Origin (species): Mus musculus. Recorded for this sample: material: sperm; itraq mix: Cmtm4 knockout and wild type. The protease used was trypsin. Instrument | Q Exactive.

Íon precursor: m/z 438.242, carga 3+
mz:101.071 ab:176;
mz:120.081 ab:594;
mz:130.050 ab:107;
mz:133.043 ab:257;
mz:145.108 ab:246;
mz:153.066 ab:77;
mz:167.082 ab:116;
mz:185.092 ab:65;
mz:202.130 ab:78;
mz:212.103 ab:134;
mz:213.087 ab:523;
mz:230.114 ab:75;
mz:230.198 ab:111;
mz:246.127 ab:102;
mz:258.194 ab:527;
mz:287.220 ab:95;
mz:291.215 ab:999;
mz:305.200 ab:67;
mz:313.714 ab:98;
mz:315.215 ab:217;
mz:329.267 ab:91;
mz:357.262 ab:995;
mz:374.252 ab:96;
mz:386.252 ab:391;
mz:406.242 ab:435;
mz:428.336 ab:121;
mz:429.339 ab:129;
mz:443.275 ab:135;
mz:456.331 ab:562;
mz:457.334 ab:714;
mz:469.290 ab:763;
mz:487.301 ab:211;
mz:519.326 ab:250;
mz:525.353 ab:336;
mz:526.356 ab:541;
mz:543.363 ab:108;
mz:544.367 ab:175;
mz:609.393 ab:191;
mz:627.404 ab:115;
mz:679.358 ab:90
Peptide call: [+144.1021]-GLATFC[+57.0215]LDK[+144.1021]
Assignment confidence: 0.99
Modified residues: an iTRAQ 4-plex tag on the N-terminus, carbamidomethylation on C6 and an iTRAQ 4-plex tag on K9 | Chemical formula: C53[13C]6H97N13[15N]2O16S | Calculated monoisotopic mass: 1311.7100 Da | Explained intensity: 42% | Neutral mass: 1311.704 Da | Residues the ladder does not order: none
Annotated peaks:
291.215,y1
469.290,b4-H2O
120.081,Imm-F
406.242,y2
386.252,b3
133.043,Imm-C(cam)
519.326,y3
145.108,whole tag
315.215,b2
487.301,b4
287.220,a2
679.358,y4
202.130,b1